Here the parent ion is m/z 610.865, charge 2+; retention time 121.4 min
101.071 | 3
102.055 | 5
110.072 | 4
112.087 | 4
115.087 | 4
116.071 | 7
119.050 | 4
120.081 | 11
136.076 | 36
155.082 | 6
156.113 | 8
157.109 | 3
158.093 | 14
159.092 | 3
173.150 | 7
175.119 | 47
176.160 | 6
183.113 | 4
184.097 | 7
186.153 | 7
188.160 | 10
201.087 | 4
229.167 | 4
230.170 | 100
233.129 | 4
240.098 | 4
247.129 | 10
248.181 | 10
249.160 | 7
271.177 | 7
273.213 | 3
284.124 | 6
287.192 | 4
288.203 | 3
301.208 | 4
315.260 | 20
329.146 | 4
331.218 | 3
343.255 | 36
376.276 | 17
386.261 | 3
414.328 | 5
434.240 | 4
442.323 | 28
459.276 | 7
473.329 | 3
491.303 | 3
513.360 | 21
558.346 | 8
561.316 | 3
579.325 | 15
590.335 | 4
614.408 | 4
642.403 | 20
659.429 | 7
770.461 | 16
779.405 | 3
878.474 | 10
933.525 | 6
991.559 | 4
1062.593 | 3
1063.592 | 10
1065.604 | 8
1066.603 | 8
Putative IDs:
1. [TMT6plex]-LVAEQYLR 99%
Molecular formula: C53[13C]4H94N13[15N]O15
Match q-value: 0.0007
Interpreted peaks: whole tag 230.17 | y1 175.12 | b1 343.26 | Imm-Y 136.08 | b2 442.32 | b3 513.36 | a1 315.26 | b4 642.40 | b5 770.46 | y4 579.33 | y1-NH3 158.09 | y7 878.47 | y2-NH3 271.18 | b6 933.53 | a2 414.33 | Imm-E 102.06 | a4 614.41 | y3-NH3 434.24 | AEQ internal 329.15 | Imm-R-NH3 112.09 | AE internal 201.09 | Imm-Q 101.07 | y6 779.41 | y4-H2O 561.32 | y1-H2O 157.11 | y2 288.20

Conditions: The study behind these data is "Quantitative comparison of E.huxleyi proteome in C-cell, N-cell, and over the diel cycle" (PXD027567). Taxon: Emiliania huxleyi. The sample was digested using trypsin. For these measurements the instrument was Q Exactive HF and fragmentation was done by HCD.